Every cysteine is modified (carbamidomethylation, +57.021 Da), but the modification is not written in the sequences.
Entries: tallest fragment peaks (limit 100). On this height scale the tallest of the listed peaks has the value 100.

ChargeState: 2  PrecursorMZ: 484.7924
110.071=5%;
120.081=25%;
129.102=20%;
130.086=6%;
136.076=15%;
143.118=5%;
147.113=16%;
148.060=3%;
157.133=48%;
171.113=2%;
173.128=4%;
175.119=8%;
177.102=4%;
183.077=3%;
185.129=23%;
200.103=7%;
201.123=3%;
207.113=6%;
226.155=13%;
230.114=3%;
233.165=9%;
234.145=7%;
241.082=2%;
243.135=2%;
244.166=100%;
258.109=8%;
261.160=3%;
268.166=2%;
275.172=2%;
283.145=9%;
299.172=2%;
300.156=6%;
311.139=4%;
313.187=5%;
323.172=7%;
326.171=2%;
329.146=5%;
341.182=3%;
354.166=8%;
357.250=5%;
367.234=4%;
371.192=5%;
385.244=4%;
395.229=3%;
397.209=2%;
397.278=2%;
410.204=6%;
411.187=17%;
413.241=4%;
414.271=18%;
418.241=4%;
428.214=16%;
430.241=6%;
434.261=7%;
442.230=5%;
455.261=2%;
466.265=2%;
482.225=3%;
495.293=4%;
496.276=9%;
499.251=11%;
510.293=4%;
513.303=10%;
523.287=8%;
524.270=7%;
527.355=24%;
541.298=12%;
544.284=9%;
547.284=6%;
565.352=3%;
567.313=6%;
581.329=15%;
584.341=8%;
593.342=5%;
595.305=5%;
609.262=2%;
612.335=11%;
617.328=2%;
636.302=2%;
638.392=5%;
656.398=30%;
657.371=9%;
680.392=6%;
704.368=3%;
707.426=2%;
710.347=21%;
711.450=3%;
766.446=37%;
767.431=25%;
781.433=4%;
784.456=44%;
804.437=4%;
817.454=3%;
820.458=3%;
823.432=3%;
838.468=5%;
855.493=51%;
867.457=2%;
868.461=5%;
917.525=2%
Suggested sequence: LAQELGIPK, 99%
Formula: C44H77N11O13 | Calculated monoisotopic mass: 967.5702 Da | Mass error: +0.0 ppm | Matched intensity: 60% | Bonds covered: 8 of 8 | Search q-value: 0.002 | Measured neutral mass: 967.570 Da | Stretches of unproven order: none
Annotated peaks: {"147.11": "y1", "244.17": "y2", "357.25": "y3", "414.27": "y4", "527.36": "y5", "656.40": "y6", "784.46": "y7", "855.49": "y8", "185.13": "b2", "313.19": "b3", "442.23": "b4", "612.34": "b6", "129.10": "y1-H2O", "130.09": "y1-NH3", "226.16": "y2-H2O", "638.39": "y6-H2O", "766.45": "y7-H2O", "767.43": "y7-NH3", "838.47": "y8-NH3", "595.31": "b6-NH3", "157.13": "a2", "584.34": "a6", "143.12": "internal LG-CO", "171.11": "internal LG", "200.10": "internal AQ", "230.11": "internal QE-CO", "243.14": "internal EL", "258.11": "internal QE", "268.17": "internal GIP", "300.16": "internal ELG", "329.15": "internal AQE", "371.19": "internal QEL", "413.24": "internal ELGI", "428.21": "internal QELG"}
Probably co-isolated: YFINPTGR, charge 2, m/z 484.25; its peaks: y1 175.12, b2 311.14, y4 430.24, y5 544.28, y6 657.37, y7 804.44

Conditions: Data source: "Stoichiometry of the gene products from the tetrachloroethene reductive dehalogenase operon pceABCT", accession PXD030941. Digest: trypsin. Mass spectrometer used: Orbitrap Exploris 480.